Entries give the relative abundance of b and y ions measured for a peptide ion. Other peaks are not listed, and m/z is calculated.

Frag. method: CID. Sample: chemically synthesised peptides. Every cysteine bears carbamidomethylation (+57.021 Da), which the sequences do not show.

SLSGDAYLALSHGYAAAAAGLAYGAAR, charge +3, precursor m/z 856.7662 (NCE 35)
1016.5104 ... 100 [b22++]
1098.0420 ... 77 [b23++]
778.4206 ... 73 [y8]
980.9918 ... 70 [b21++]
537.2780 ... 66 [y5]
895.9390 ... 58 [b19++]
924.4498 ... 54 [b20++]
608.3151 ... 46 [y6]
1162.0713 ... 41 [b25++]
1126.5527 ... 39 [b24++]
374.2146 ... 29 [y4]
721.3992 ... 23 [y7]
789.3946 ... 21 [y17++]
1197.5898 ... 21 [b26++]
849.4577 ... 19 [y9]
824.9019 ... 18 [b17++]
920.4948 ... 15 [y10]
753.8648 ... 9 [b15++]
860.4205 ... 9 [b18++]
991.5095 ... 9 [b10]
1062.5691 ... 9 [y12]
317.1932 ... 7 [y3]
1184.5876 ... 6 [y25++]
807.3883 ... 5 [b8]
878.4254 ... 5 [b9]
881.4552 ... 5 [y19++]
745.8786 ... 4 [y16++]
845.9366 ... 4 [y18++]
1019.5289 ... 4 [y21++]
1133.6062 ... 4 [y13]
718.3463 ... 3 [b14++]
937.9972 ... 3 [y20++]
1435.6852 ... 3 [b14]
246.1561 ... 2 [y2]
1055.0475 ... 2 [y22++]
1078.5415 ... 2 [b11]
1112.5609 ... 2 [y23++]
1506.7223 ... 2 [b15]
1648.7965 ... 2 [b17]
636.8146 ... 1 [b13++]
677.3491 ... 1 [y15++]
694.3043 ... 1 [b7]
1141.0717 ... 1 [y24++]
1296.6696 ... 1 [y14]
1577.7594 ... 1 [b16]

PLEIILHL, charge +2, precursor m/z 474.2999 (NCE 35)
737.4556 ... 100 [y6]
408.7525 ... 85 [b7++]
608.4130 ... 34 [y5]
211.1441 ... 33 [b2]
340.1867 ... 29 [b3]
269.1608 ... 20 [y2]
382.2449 ... 18 [y3]
679.4389 ... 18 [b6]
495.3289 ... 17 [y4]
850.5397 ... 16 [y7]
453.2708 ... 15 [b4]
566.3548 ... 12 [b5]
816.4978 ... 8 [b7]
425.7735 ... 7 [y7++]

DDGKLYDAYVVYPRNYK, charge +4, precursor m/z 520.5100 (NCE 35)
616.9929 ... 100 [y15+++]
470.2560 ... 43 [y7++]
601.3218 ... 34 [y9++]
401.2170 ... 25 [y9+++]
420.7218 ... 25 [y6++]
636.8404 ... 20 [y10++]
694.3539 ... 16 [y11++]
439.6982 ... 15 [b8++]
878.3890 ... 13 [b8]
840.4363 ... 10 [y6]
231.0612 ... 9 [b2]
677.3729 ... 9 [y5]
570.7640 ... 8 [b10++]
346.6661 ... 7 [b6++]
404.1796 ... 7 [b7++]
807.3519 ... 7 [b7]
424.8960 ... 6 [y10+++]
463.2383 ... 5 [y11+++]
655.3353 ... 5 [y16+++]
692.3250 ... 5 [b6]
416.1776 ... 3 [b4]
1041.4524 ... 3 [b9]
529.2617 ... 2 [b5]
597.9858 ... 2 [y14+++]
832.4276 ... 2 [y13++]
310.1761 ... 1 [y2]
313.8398 ... 1 [y7+++]
424.2191 ... 1 [y3]
552.6070 ... 1 [b14+++]
555.2875 ... 1 [y13+++]
580.3202 ... 1 [y4]
775.8856 ... 1 [y12++]

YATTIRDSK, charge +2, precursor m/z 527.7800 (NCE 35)
821.4152 ... 100 [b7]
234.1448 ... 47 [y2]
410.7298 ... 24 [y7++]
820.4523 ... 24 [y7]
235.1077 ... 11 [b2]
446.2484 ... 11 [y8++]
719.4046 ... 11 [y6]
505.2729 ... 8 [y4]
618.3569 ... 6 [y5]
908.4472 ... 5 [b8]
454.7273 ... 4 [b8++]
336.1554 ... 3 [b3]
349.1718 ... 2 [y3]
437.2031 ... 2 [b4]
706.3882 ... 2 [b6]
891.4894 ... 2 [y8]

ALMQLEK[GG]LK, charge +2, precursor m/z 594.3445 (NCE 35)
502.3347 ... 100 [y3]
631.3774 ... 42 [y4]
744.4614 ... 42 [y5]
872.5200 ... 28 [y6]
1003.5605 ... 16 [y7]
1041.5762 ... 16 [b8]
260.1969 ... 15 [y2]
557.3116 ... 13 [b5]
558.8259 ... 8 [y8++]
686.3542 ... 7 [b6]
928.4921 ... 7 [b7]
444.2275 ... 6 [b4]
316.1689 ... 4 [b3]
185.1284 ... 3 [b2]
372.7343 ... 3 [y5++]
436.7636 ... 3 [y6++]
502.2839 ... 2 [y7++]

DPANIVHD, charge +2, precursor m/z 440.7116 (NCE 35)
597.2991 ... 100 [y5]
370.1721 ... 70 [y3]
668.3362 ... 66 [y6]
483.2562 ... 55 [y4]
383.1981 ... 54 [y7++]
284.1241 ... 52 [b3]
374.1928 ... 42 [b7++]
511.2511 ... 40 [b5]
271.1037 ... 37 [y2]
398.1670 ... 37 [b4]
213.0870 ... 33 [b2]
610.3195 ... 19 [b6]
334.6718 ... 11 [y6++]
299.1532 ... 2 [y5++]
747.3784 ... 2 [b7]

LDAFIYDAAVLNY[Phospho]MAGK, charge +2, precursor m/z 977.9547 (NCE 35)
876.3685 ... 100 [y7]
1395.6014 ... 71 [y12]
1232.5381 ... 48 [y11]
763.2844 ... 46 [y6]
1079.5408 ... 46 [b10]
1046.4740 ... 41 [y9]
1117.5111 ... 27 [y10]
1192.6249 ... 19 [b11]
649.2415 ... 16 [y5]
1508.6855 ... 16 [y13]
838.3981 ... 15 [b7]
909.4352 ... 13 [b8]
447.2238 ... 11 [b4]
560.3079 ... 11 [b5]
921.4126 ... 11 [y16++]
1751.7750 ... 11 [b15]
723.3712 ... 8 [b6]
1680.7379 ... 8 [b14]
1306.6677 ... 7 [b12]
828.3806 ... 6 [y14++]
1549.6974 ... 6 [b13]
698.3044 ... 5 [y12++]
863.8992 ... 5 [y15++]
1808.7965 ... 5 [b16]
488.2221 ... 4 [y8++]
980.4724 ... 4 [b9]
406.2119 ... 3 [y4]
754.8464 ... 3 [y13++]
300.1554 ... 2 [b3]
559.2592 ... 2 [y10++]
616.7727 ... 2 [y11++]
1655.7539 ... 1 [y14]

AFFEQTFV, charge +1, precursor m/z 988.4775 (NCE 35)
871.3985 ... 100 [b7]
724.3301 ... 33 [b6]
623.2824 ... 13 [b5]
770.3719 ... 6 [y6]
495.2238 ... 4 [b4]
366.1812 ... 2 [b3]
494.2609 ... 2 [y4]
917.4404 ... 1 [y7]

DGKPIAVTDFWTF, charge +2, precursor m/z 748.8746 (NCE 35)
681.3930 ... 100 [b7]
666.3351 ... 65 [b12++]
1230.6154 ... 55 [b11]
816.3563 ... 50 [y6]
1044.5360 ... 25 [b10]
582.3246 ... 20 [b6]
267.1339 ... 15 [y2]
511.2875 ... 15 [b5]
782.4407 ... 15 [b8]
897.4677 ... 15 [b9]
915.4247 ... 15 [y7]
1196.5986 ... 15 [y10]
453.2133 ... 10 [y3]
691.3611 ... 10 [y12++]
986.4618 ... 10 [y8]
600.2817 ... 5 [y4]
715.3086 ... 5 [y5]

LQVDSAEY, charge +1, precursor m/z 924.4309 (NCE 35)
743.3570 ... 100 [b7]
614.3144 ... 49 [b6]
683.2883 ... 25 [y6]
456.2453 ... 14 [b4]
543.2773 ... 12 [b5]
584.2198 ... 7 [y5]
341.2183 ... 4 [b3]
382.1609 ... 3 [y3]
469.1929 ... 2 [y4]
811.3469 ... 2 [y7]
311.1237 ... 1 [y2]

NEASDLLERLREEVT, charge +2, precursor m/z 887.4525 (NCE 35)
629.3617 ... 100 [y10++]
778.3892 ... 62 [b13++]
765.9097 ... 53 [y13++]
827.9234 ... 38 [b14++]
649.3466 ... 14 [b11++]
713.8679 ... 9 [b12++]
746.4043 ... 9 [y6]
902.5054 ... 8 [y7]
743.3570 ... 7 [b7]
830.4310 ... 7 [y14++]
633.3203 ... 5 [y5]
451.7563 ... 4 [y7++]
872.3996 ... 4 [b8]
1141.5848 ... 4 [b10]
686.8752 ... 3 [y11++]
730.3912 ... 3 [y12++]
1028.5007 ... 3 [b9]
572.8196 ... 2 [y9++]
1144.6321 ... 2 [y9]
1257.7162 ... 2 [y10]
402.1619 ... 1 [b4]
517.1889 ... 1 [b5]
1031.5480 ... 1 [y8]

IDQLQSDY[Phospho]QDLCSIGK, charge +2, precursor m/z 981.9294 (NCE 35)
1365.5392 ... 100 [y11]
582.2438 ... 60 [y9++]
564.2810 ... 34 [y5]
867.8738 ... 30 [y14++]
925.3873 ... 30 [y15++]
1399.5778 ... 24 [b11]
1163.4802 ... 22 [y9]
803.8445 ... 20 [y13++]
1286.4937 ... 20 [b10]
1759.7245 ... 18 [b14]
357.1768 ... 17 [b3]
792.3920 ... 17 [y7]
920.4506 ... 17 [y8]
677.3651 ... 16 [y6]
1278.5072 ... 16 [y10]
404.2504 ... 15 [y4]
598.3195 ... 14 [b5]
1559.6084 ... 14 [b12]
1171.4667 ... 13 [b9]
470.2609 ... 12 [b4]
1043.4081 ... 12 [b8]
639.7573 ... 8 [y10++]
800.3785 ... 8 [b7]
1606.6819 ... 8 [y13]
685.3515 ... 7 [b6]
460.7289 ... 6 [y8++]
1493.5978 ... 6 [y12]
683.2733 ... 5 [y11++]
747.3026 ... 4 [y12++]
1646.6404 ... 4 [b13]
1816.7460 ... 4 [b15]
317.2183 ... 2 [y3]